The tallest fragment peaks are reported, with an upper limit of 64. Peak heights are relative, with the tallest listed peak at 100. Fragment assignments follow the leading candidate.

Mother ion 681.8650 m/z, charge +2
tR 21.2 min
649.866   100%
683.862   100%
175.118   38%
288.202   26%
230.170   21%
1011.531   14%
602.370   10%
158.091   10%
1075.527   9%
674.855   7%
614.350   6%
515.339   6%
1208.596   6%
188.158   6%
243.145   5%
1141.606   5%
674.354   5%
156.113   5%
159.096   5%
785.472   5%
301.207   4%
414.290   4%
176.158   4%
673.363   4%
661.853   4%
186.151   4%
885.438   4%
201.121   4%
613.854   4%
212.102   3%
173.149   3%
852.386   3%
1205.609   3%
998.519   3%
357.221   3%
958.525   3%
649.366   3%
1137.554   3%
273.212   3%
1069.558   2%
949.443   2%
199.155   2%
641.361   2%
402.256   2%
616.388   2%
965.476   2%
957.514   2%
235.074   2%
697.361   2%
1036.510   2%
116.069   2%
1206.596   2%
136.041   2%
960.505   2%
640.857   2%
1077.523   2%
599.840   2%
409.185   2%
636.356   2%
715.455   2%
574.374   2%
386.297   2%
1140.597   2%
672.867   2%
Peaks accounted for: y1-NH3 (158.09); y1 (175.12); tag ion (230.17); a1 (273.21); y2 (288.20); b1 (301.21); a2 (386.30); b2 (414.29); b3 (515.34); a4 (574.37); b4 (602.37); p-CH4SO(2+) (649.87); y6-CH4SO (697.36); y8-CH4SO (885.44); y8 (949.44); b7 (960.51); y9-CH4SO (998.52); b8-CH4SO (1011.53); b8 (1075.53)
Assignment: [TMT6plex]-ALTSPNM[Oxidation]DIR, 99%
PTMs: a TMT 6/10/11-plex tag on the N-terminus and oxidation on M7
Elemental formula: C54[13C]4H100N15[15N]O19S
Theoretical neutral mass: 1361.7176 Da
Precursor error: -1.6 ppm
Explained intensity: 52%
Protein match: Beta-coat protein (HaLaN_13936, A0A699ZDS1)
Neutral mass: 1361.715 Da

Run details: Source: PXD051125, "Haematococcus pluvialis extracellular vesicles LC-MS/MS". The study profiles the proteins of extracellular vesicles isolated from the culture medium of the microalga Haematococcus pluvialis at three growth stages (green vegetative motile, green nonmotile, red nonmotile cyst), grown under high light and sodium acetate stress. Two biological replicates per stage were TMT-labelled, pooled, and fractionated by HPLC before LC-MS/MS. Sample details: organism: Haematococcus pluvialis; material: extracellular vesicles from culture medium; treatment: high light (350 µmol/m2/s) and sodium acetate (45 mM) stress; extract: exosome protein extraction kit, tryptic peptides; method: TMT labelling, HPLC fractionation, LC-MS/MS. The digestion used trypsin.